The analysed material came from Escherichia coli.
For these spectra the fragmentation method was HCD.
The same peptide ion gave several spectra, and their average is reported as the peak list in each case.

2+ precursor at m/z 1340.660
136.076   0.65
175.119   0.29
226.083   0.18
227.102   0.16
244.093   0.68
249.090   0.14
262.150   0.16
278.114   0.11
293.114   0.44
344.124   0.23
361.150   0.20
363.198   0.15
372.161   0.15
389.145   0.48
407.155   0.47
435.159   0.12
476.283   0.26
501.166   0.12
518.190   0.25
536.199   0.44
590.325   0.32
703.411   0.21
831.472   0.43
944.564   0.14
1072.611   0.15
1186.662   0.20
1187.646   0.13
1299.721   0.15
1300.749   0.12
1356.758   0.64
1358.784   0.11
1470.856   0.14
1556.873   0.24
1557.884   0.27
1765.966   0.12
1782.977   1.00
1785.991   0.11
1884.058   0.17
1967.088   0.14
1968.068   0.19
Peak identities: 175.119 = y1 +R; 262.150 = y2 +S; 363.198 = y3 +T; 476.283 = y4 +L; 590.325 = y5 +N; 703.411 = y6 +L; 831.472 = y7 +Q; 944.564 = y8 +I; 1072.611 = y9 +Q; 1187.646 = y10 +N(deam); 1557.884 = y14; 244.093 = b2 +EN; 407.155 = b3 +Y; 536.199 = b4 +E; 1765.966 = y16-H2O; 226.083 = b2-H2O; 389.145 = b3-H2O; 518.190 = b4-H2O; 227.102 = int. PE; 249.090 = int. M(ox)T; 278.114 = int. NY; 293.114 = int. YE; 136.076 = Y immonium
Sequences that fit:
- ENYEIM(ox)TPESIGLN(deam)QIQLNLTSR, probability 0.99
Molecular formula: C114H186N30O42S; Calculated monoisotopic mass: 2679.3062 Da; Cleavages seen: 14 of 22; Source protein: 2-isopropylmalate synthase (leuA, P09151)